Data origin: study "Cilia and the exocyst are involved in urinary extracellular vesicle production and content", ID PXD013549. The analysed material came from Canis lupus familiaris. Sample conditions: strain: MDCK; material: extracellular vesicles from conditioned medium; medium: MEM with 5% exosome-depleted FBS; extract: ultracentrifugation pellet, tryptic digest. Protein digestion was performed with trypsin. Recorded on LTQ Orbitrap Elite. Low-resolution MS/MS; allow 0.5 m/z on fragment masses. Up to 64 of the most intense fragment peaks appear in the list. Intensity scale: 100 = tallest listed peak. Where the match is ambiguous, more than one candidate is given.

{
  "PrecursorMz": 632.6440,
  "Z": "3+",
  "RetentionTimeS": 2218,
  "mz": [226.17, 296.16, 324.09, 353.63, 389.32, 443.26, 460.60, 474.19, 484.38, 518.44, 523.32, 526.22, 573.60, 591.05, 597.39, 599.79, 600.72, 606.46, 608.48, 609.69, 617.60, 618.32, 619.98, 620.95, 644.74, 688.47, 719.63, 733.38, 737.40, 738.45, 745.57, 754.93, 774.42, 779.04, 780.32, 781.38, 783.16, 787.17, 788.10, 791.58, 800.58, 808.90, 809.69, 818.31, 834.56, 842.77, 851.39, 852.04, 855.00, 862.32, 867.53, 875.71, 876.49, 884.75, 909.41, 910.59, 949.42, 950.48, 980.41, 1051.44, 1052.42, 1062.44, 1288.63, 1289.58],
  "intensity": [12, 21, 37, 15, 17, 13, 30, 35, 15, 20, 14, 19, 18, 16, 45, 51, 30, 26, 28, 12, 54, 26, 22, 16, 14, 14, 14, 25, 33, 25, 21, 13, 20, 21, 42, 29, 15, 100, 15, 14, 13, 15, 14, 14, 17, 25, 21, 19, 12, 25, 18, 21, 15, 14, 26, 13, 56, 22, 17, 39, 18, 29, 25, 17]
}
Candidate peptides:
#1 H[Carbamidomethyl]EVGKPEISENTEGANK (0.50)
#2 [Carbamidomethyl]-HEVGKPEISENTEGANK (0.35)
#3 other (0.15)
Peak annotations under the best match:
- y15²⁺, 787.17
- y9, 949.42
- b2, 324.09
- b8²⁺, 474.19
- y14²⁺, 737.40
- y10, 1062.44
- y7, 733.38
- y8, 862.32
- y12, 1288.63
- y9+i, 950.48
- b16²⁺, 875.71
- b13-H2O²⁺, 745.57
- a2, 296.16
- y16²⁺, 851.39
- y4, 389.32
- b7, 834.56
- y12+i, 1289.58
- b14²⁺, 783.16
- b15²⁺, 818.31
- y12²⁺, 644.74